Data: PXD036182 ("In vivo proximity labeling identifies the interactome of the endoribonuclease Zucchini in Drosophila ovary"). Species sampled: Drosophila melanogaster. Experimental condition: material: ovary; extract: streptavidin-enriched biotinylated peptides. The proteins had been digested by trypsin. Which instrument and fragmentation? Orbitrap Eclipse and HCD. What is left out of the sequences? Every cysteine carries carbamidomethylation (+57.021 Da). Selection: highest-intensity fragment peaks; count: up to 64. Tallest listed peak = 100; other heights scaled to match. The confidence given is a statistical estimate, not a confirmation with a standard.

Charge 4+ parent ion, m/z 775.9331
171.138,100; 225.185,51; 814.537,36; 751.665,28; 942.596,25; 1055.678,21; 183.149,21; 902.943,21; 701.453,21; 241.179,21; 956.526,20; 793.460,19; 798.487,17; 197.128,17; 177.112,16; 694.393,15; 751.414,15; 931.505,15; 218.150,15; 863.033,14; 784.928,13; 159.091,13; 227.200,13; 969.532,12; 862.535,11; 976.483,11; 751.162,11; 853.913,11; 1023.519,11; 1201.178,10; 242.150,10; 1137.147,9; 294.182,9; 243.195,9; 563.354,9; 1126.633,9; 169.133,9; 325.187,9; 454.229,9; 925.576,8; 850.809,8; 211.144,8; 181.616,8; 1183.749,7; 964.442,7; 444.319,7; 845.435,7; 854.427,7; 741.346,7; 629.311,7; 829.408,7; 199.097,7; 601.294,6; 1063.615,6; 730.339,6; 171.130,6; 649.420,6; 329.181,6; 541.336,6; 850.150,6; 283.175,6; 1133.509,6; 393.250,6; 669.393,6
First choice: VPLNEFEFSWQKIADIQLQLEKLIAK
Certainty: very strong
Alternatives: none found
Molecular formula: C146H230N34O40
Precursor error: +0.8 ppm
Explained intensity: 43%
From protein: Probable ATP-dependent RNA helicase pitchoune (pit, Q9VD51)
Residues: 554-579
Organism: Drosophila melanogaster
Precursor neutral mass: 3099.703 Da
Peaks accounted for:
y2: 218.15
y4: 444.32
y6: 701.45
y7: 814.54
y8: 942.60
y9: 1055.68
y10: 1183.75
y14^2: 798.49
y15^2: 862.54
y20^2: 1201.18
y21^3: 850.15
y25^4: 751.16
b2: 197.13
b7: 829.41
b8: 976.48
b14^2: 845.44
b15^2: 902.94
b17^2: 1023.52
y8-17: 925.58
a2: 169.13
int. PLN: 325.19
int. PLNE: 454.23
int. PLNEF: 601.29
int. PLNEFE: 730.34
W immonium: 159.09
y25^4 M+1: 751.41
y25^4 M+2: 751.67
y15^2 M+1: 863.03